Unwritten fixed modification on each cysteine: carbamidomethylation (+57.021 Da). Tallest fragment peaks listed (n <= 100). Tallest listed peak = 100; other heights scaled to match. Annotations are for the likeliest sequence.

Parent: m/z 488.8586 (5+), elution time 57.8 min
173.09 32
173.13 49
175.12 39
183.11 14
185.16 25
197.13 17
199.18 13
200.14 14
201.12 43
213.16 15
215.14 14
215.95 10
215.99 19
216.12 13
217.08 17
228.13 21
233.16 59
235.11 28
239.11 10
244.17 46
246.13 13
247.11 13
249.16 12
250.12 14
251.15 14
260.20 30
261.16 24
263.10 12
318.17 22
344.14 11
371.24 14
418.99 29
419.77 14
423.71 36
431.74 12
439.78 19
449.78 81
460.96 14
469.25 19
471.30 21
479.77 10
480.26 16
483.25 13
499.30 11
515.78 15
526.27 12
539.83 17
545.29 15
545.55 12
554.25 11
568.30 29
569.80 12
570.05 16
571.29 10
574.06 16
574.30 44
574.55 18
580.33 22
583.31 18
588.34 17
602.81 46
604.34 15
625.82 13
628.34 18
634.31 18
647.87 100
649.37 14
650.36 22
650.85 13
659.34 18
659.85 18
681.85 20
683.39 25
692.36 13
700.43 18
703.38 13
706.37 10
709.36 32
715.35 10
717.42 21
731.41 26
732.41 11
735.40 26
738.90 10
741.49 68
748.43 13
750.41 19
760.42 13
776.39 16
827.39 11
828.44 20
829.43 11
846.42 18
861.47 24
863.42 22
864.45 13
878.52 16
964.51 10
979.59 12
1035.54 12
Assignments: y1 175.12; a2 235.11; b4-NH3++ 250.12; b2 263.10; y6++ 423.71; y7++ 480.26; b8++ 483.25; y8++ 515.78; b10++ 568.30; y9-NH3++ 571.29; y4 580.33; y11++ 681.85; y5 709.36; b6 715.35; b7 828.44; y6 846.42
Suggested sequence: FDRPAQLHLGFQALHEYNKR
Match confidence: 99%
Mods: none
Mass error: +0.3 ppm
Intensity explained: 16%
Cleavages seen: 12 of 19

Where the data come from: Protease used: trypsin. Fragmentation by HCD; spectra measured on Q Exactive HF-X.